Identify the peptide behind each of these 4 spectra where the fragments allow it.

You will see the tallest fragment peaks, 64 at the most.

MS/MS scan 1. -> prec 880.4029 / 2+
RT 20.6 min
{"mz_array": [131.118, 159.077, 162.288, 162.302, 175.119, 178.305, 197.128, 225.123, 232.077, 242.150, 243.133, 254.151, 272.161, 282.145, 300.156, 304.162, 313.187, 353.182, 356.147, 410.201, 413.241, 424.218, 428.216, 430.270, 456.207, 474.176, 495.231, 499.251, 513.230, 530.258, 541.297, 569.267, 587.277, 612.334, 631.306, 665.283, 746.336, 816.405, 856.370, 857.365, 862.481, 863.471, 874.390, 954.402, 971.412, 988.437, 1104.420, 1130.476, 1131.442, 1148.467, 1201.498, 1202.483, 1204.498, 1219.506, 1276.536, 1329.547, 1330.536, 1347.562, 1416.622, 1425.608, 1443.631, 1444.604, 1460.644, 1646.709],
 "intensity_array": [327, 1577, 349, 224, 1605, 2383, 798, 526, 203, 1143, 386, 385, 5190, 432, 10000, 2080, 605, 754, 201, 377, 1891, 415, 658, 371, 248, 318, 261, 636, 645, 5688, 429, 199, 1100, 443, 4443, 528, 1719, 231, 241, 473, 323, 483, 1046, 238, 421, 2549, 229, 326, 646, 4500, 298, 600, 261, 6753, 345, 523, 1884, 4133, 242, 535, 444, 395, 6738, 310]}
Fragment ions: [(300.156, "b2"), (1219.506, "y10"), (1460.644, "y12"), (530.258, "y4"), (272.161, "a2"), (1148.467, "y9"), (631.306, "y5"), (1347.562, "y11"), (988.437, "y8"), (304.162, "y2"), (413.241, "b3"), (1330.536, "y11-NH3"), (746.336, "y6"), (175.119, "y1"), (242.150, "int. LQ"), (874.390, "y7"), (428.216, "int. E[Carbamidomethyl]LQ"), (1131.442, "y9-NH3"), (513.230, "y4-NH3"), (499.251, "int. E[Carbamidomethyl]LQA"), (313.187, "int. LQA"), (1202.483, "y10-NH3"), (665.283, "y11-H2O++"), (1329.547, "y11-H2O"), (857.365, "y7-NH3"), (1443.631, "y12-NH3"), (612.334, "b5"), (282.145, "b2-H2O"), (541.297, "b4"), (971.412, "y8-NH3"), (410.201, "int. E[Carbamidomethyl]LQ-H2O"), (474.176, "int. QAC[Carbamidomethyl]N"), (1646.709, "y13"), (1201.498, "y10-H2O"), (232.077, "int. AC[Carbamidomethyl]"), (356.147, "int. PEE")]
Putative peptide: IE[Carbamidomethyl]LQAC[Carbamidomethyl]NQDTPEER
Estimated probability: 80%
Close rivals: [Carbamidomethyl]-IELQAC[Carbamidomethyl]NQDTPEER 5%

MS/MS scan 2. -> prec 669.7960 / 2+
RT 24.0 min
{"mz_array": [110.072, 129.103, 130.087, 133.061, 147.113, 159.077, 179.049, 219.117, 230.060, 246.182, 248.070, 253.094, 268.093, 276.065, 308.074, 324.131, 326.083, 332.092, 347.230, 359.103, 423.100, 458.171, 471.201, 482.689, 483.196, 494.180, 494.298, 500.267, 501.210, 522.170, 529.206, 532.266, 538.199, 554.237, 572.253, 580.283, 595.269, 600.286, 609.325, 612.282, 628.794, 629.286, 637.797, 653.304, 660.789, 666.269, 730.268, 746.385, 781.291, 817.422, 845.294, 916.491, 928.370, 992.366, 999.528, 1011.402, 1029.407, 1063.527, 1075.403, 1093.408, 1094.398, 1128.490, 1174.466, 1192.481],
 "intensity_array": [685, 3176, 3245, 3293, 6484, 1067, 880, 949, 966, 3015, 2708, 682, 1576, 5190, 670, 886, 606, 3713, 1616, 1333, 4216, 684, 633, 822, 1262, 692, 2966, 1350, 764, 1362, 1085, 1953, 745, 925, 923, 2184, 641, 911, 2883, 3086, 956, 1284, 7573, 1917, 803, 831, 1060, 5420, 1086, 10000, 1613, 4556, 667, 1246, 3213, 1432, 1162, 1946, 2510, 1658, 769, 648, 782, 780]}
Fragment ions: [(817.422, "y7"), (637.797, "precursor-CH4SO++"), (147.113, "y1"), (746.385, "y6"), (276.065, "b2"), (916.491, "y8"), (423.100, "b3"), (130.087, "y1-NH3"), (999.528, "y9-CH4SO"), (129.103, "y1-H2O"), (612.282, "y10++"), (246.182, "y2"), (494.298, "y4"), (609.325, "y5"), (248.070, "a2"), (1075.403, "b9-H2O"), (580.283, "y10-CH4SO++"), (532.266, "y9++"), (1063.527, "y9"), (1093.408, "b9"), (347.230, "y3"), (845.294, "b7"), (522.170, "b4"), (500.267, "y9-CH4SO++"), (359.103, "b3-CH4SO"), (992.366, "b8"), (1029.407, "b9-CH4SO"), (781.291, "b7-CH4SO"), (529.206, "b5-CH4SO"), (730.268, "b6"), (324.131, "int. AHD"), (666.269, "b6-CH4SO"), (660.789, "precursor-H2O++"), (1174.466, "b10-H2O"), (1192.481, "b10"), (501.210, "int. HDFT"), (538.199, "b9-H2O++"), (110.072, "H immonium"), (458.171, "b4-CH4SO"), (253.094, "int. HD"), (308.074, "int. C[Carbamidomethyl]M[Oxidation]"), (928.370, "b8-CH4SO"), (471.201, "int. AHDF")]
Putative peptide: N[Deamidated]C[Carbamidomethyl]M[Oxidation]VAHDFTVK
Estimated probability: 99%
Monoisotopic mass: 1337.5744 Da

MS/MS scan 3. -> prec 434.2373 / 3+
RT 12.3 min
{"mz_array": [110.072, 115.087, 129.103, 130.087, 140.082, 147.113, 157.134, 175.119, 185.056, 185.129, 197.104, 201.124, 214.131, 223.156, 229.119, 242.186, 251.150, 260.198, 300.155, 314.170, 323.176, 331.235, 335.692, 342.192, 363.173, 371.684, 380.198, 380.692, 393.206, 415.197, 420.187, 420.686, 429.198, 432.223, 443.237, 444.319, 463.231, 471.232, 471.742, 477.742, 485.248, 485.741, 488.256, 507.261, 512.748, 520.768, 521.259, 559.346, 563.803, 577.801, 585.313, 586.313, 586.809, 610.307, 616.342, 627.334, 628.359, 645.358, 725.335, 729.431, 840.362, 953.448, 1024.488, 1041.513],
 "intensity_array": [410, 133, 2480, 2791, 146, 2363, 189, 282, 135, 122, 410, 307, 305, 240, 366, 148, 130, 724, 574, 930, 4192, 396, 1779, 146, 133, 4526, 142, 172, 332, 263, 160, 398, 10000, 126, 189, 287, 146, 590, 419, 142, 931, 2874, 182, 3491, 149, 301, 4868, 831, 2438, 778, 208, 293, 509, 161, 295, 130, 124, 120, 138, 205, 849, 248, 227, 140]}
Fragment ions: [(429.198, "b7++"), (521.259, "b9++"), (371.684, "b6++"), (485.741, "b8++"), (130.087, "y1-NH3"), (129.103, "y1-H2O"), (147.113, "y1"), (314.170, "b5++"), (840.362, "b7-NH3"), (559.346, "y5"), (577.801, "b10++"), (260.198, "y2"), (471.232, "b4"), (300.155, "int. DIA"), (197.104, "b2-NH3"), (420.686, "b7-NH3++"), (331.235, "y3"), (229.119, "int. DI"), (201.124, "int. DI-CO"), (214.131, "b2"), (444.319, "y4"), (953.448, "b8-NH3"), (1024.488, "b9-NH3"), (443.237, "a4"), (157.134, "int. IA-CO"), (610.307, "b5-NH3"), (512.748, "b9-NH3++"), (242.186, "y2-H2O"), (342.192, "b3"), (1041.513, "b9"), (725.335, "b6-NH3"), (363.173, "b6-NH3++"), (627.334, "b5"), (185.129, "int. IA")]
Putative peptide: GRQERN[Deamidated]DIALK
Estimated probability: 99%
Monoisotopic mass: 1299.6895 Da

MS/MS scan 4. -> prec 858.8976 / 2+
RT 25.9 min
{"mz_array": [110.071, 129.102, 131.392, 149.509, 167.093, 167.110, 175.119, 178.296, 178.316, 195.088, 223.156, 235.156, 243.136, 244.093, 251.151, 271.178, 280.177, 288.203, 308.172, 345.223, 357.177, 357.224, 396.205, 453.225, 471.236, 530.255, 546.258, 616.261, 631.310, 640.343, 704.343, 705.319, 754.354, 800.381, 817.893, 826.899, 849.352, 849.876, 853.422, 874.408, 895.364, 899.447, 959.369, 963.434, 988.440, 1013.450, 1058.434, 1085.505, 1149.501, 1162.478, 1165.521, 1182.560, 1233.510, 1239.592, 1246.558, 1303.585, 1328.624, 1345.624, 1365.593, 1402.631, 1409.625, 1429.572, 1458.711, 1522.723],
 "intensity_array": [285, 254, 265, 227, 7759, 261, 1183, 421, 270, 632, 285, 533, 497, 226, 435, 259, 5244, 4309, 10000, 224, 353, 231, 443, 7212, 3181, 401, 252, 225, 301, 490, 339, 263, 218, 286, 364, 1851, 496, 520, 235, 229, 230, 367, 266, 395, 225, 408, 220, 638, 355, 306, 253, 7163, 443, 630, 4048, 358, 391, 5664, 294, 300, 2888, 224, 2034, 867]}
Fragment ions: [(308.172, "b3"), (167.093, "a2"), (453.225, "b4-H2O"), (1182.560, "y11-CH4SO"), (1345.624, "y12-CH4SO"), (280.177, "a3"), (288.203, "y2"), (1246.558, "y11"), (471.236, "b4"), (1409.625, "y12"), (1458.711, "y13-CH4SO"), (826.899, "precursor-CH4SO++"), (175.119, "y1"), (1522.723, "y13"), (1085.505, "y10-CH4SO"), (195.088, "b2"), (640.343, "y6-CH4SO"), (251.151, "int. HL"), (1013.450, "b9"), (963.434, "y8"), (899.447, "y8-CH4SO"), (1149.501, "y10"), (704.343, "y6"), (1365.593, "b13-CH4SO"), (110.071, "H immonium"), (223.156, "int. HL-CO"), (705.319, "y12++"), (271.178, "y2-NH3"), (853.422, "b8"), (1429.572, "b13"), (754.354, "b7")]
Putative peptide: GHLYPGEVC[Carbamidomethyl]PGM[Oxidation]DIR
Estimated probability: 85%
Close rivals: GHLYPGEVC[Carbamidomethyl]P[Oxidation]GMDIR 10%
Monoisotopic mass: 1715.7760 Da
Peptide ends: one end was not made by the enzyme

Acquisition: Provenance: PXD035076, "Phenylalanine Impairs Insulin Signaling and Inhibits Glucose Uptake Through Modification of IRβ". Sample origin: Homo sapiens. The study asks whether phenylalanine impairs insulin signalling by modifying the insulin receptor. FLAG-tagged insulin receptor was expressed in HepG2 cells grown without or with methyl-phenylalanine, immunoprecipitated and analysed by LC-MS/MS to detect phenylalanylation of lysine 1057/1079 of the receptor beta chain. The sample: strain: HepG2; material: cells; genotype: ectopic expression of FLAG-tagged insulin receptor; extract: anti-FLAG immunoprecipitation of insulin receptor, on-bead trypsin digest. Digestion protease: trypsin. For these measurements the instrument was Orbitrap Fusion Lumos and fragmentation was done by HCD.